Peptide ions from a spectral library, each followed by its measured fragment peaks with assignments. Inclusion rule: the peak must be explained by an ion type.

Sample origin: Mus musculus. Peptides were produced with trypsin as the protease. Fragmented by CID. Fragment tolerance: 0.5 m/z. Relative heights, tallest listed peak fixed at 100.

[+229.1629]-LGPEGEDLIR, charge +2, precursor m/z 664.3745
927.41|100.0 [b7+]  626.43|70.5 [b4+]  401.32|52.3 [y3+]  1040.57|51.0 [b8+]  985.48|44.3 [y9+]
702.34|38.1 [y6+]  655.48|37.5 [precursor-H2O++]  400.34|22.7 [b2+]  812.39|22.5 [b6+]
P(correct): 0.99

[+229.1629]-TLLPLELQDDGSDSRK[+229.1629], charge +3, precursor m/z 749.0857
439.67|100.0 [y6++]  742.95|85.6 [precursor-H2O+++]  497.18|62.8 [y7++]  844.86|62.0 [y13++]  310.18|59.7 [y3++]
557.22|41.7 [b3+]  734.48|41.0 [y4+]  675.22|38.0 [y10++ or b10-H2O++]  376.26|30.6 [y1+]  957.92|29.6 [y15++]
1367.49|26.7 [b10+]  896.30|22.4 [b6+]  1368.61|21.7 [b10+ isotope]  901.46|20.8 [y14++]  1252.53|20.0 [b9+]
1626.62|17.2 [b13+]
P(correct): 0.99

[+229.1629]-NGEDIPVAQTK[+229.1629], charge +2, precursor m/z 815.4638
645.09|100.0 [b4+]  806.66|91.1 [precursor-H2O++]  872.29|75.5 [y6+]  985.50|73.5 [y7+]  758.09|45.9 [b5+]
676.11|13.3 [y4+]  1100.53|13.1 [y8+]  477.17|13.0 [y2+]  1025.47|11.9 [b8+]  530.08|10.9 [b3+]
605.20|10.7 [y3+]  873.37|10.0 [y6+ isotope]  954.25|9.7 [b7+]  646.13|9.7 [b4+ isotope]  376.20|7.8 [y1+]
644.02|6.5 [y10++]  1153.42|5.7 [b9+]  344.20|4.7 [b1+]
P(correct): 0.99

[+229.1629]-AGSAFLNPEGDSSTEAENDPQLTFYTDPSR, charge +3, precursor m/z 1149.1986
890.43|100.0 [b7+]  738.39|89.6 [y6+]  986.40|73.0 [y8+]  1230.48|70.2 [b22++ or y22++]  1324.67|55.8 [y11+]
885.31|54.3 [y7+]  1345.59|48.4 [b24-H2O++]  776.29|47.1 [b6+]  663.05|40.3 [y11++ or b5+]  1436.29|38.8 [b25++]
1272.30|32.7 [b23-H2O++]  1281.31|31.6 [b23++]  359.20|31.3 [y3+]  1278.76|31.1 [y23++]  1692.80|25.2 [b15+]
575.24|25.1 [y5+]  891.56|21.7 [b7+ isotope]  1486.72|21.7 [b26++]  1553.59|21.3 [y13+]  1052.53|20.9 [b19-H2O++]
1439.70|20.4 [y12+]  1099.72|20.2 [y9+]  1221.66|19.2 [b22-H2O++ or y22-NH3++]  474.15|18.9 [y4+]  877.30|17.6 [y15++]
1061.55|17.2 [b19++]  1693.86|16.9 [b15+ isotope]  1173.86|15.2 [b21++ or b10+]  1682.76|15.1 [y14+]  1462.70|13.6 [b13+]
P(correct): 0.99

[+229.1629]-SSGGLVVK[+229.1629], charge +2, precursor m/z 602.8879
376.18|100.0 [y1+]  475.21|43.3 [y2+]  631.09|23.9 [b5+]  377.18|23.0 [y1+ isotope]  730.10|22.9 [b6+]
574.21|19.8 [y3+]  829.19|19.0 [b7+]  476.19|18.4 [y2+ isotope]  317.16|15.9 [b1+]  518.05|14.1 [b4+]
404.14|12.8 [b2+]
P(correct): 0.98